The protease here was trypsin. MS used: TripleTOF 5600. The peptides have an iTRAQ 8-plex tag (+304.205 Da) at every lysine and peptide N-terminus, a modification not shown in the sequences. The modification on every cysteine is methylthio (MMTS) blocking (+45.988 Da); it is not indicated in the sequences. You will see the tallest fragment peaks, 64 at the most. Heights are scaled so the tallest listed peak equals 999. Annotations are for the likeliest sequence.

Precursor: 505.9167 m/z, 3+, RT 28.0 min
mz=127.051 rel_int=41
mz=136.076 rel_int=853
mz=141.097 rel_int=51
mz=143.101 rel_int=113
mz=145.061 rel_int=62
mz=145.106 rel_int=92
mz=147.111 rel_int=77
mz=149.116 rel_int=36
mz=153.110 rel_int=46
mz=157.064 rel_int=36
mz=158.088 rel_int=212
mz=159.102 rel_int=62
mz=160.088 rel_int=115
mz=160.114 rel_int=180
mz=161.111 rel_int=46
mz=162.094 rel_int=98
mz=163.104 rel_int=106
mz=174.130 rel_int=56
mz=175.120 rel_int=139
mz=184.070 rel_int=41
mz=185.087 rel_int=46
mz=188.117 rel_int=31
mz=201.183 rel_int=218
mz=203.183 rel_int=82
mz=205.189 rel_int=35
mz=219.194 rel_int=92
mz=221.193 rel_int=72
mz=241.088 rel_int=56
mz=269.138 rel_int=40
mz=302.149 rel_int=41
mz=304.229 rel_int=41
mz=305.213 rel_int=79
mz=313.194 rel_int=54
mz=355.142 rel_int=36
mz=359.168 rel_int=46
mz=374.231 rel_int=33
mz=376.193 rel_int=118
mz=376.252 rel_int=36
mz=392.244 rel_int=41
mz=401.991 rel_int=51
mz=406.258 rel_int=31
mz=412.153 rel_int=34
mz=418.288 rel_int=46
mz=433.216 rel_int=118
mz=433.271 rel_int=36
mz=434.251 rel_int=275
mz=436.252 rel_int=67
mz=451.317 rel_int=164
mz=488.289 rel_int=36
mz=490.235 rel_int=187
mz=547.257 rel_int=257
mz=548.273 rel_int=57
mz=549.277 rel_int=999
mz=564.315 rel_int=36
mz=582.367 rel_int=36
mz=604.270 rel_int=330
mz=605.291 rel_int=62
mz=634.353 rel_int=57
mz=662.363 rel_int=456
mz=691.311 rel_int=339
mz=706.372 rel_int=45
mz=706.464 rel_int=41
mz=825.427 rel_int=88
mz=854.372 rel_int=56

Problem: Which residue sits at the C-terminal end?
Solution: R = arginine.

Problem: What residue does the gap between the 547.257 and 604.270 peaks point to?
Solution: It works out to 57.013, which fits glycine (G) (residue mass 57.021).

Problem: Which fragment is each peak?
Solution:
- 175.120: y1 +R
- 160.088: y3++ +GS
- 376.193: y4 +G
- 433.216: y5 +G
- 490.235: y6 +G
- 547.257: y7 +G
- 604.270: y8 +G
- 691.311: y9 +S
- 854.372: y10 +Y
- 434.251: b1 +E
- 549.277: b2 +D
- 662.363: b3 +I
- 825.427: b4 +Y
- 302.149: y3-NH3
- 359.168: y4-NH3
- 406.258: a1
- 127.051: internal SG-H2O
- 145.061: internal SG
- 136.076: imm(Y)
- 305.213: cleaved tag

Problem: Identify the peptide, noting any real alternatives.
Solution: EDIYSGGGGGGSR - confident